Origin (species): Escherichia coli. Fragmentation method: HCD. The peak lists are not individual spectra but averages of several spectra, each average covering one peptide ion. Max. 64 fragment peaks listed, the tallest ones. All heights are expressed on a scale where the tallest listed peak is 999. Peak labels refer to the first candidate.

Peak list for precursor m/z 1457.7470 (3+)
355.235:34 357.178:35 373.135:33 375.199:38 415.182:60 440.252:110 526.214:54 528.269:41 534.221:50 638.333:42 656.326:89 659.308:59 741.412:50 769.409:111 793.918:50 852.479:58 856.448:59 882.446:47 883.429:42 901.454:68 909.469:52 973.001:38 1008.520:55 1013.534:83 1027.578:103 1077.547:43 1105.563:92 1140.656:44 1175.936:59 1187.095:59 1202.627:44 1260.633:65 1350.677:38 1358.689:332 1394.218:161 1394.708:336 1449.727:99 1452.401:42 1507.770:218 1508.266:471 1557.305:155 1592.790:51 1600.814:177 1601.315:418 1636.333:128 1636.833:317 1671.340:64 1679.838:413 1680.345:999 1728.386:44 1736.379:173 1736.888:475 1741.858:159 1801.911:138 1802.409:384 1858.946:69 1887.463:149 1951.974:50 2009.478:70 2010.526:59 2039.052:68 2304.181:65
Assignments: 375.199 = y3 +EAR, 856.448 = y8, 793.918 = y14++, 973.001 = y17++ +QMV, 1008.520 = y18++ +A, 1105.563 = y20++ +GH, 1187.095 = y21++ +Y, 1260.633 = y22++ +F, 1358.689 = y24++ +PV, 1394.218 = y25++ +A, 1507.770 = y27++ +VQ, 1557.305 = y28++ +V, 1600.814 = y29++ +S, 1636.333 = y30++ +A, 1801.911 = y33++ +MIS, 355.235 = b3 +ILQ, 656.326 = b6 +DEG, 769.409 = b7 +L, 1013.534 = b9 +MI, 1680.345 = b31++, 1449.727 = y26-NH3++, 882.446 = b8-H2O, 883.429 = b8-NH3, 1671.340 = b31-H2O++, 741.412 = a7, 357.178 = internal LQD, 373.135 = internal QDE, 415.182 = internal DEGL, 1394.708 = y25++ iso1, 1508.266 = y27++ iso1, 1601.315 = y29++ iso1, 1636.833 = y30++ iso1, 1802.409 = y33++ iso1
Shortlist: {"ILQDEGLMISASVVQAPVFYGHAQMVNFEALRPLAAEEAR": 0.99}
Elemental formula: C195H308N52O58S2; Monoisotopic mass: 4370.2191 Da; Intensity explained: 66%; Backbone bonds with an ion: 19 of 39; Protein: USG-1 protein (usg, P08390)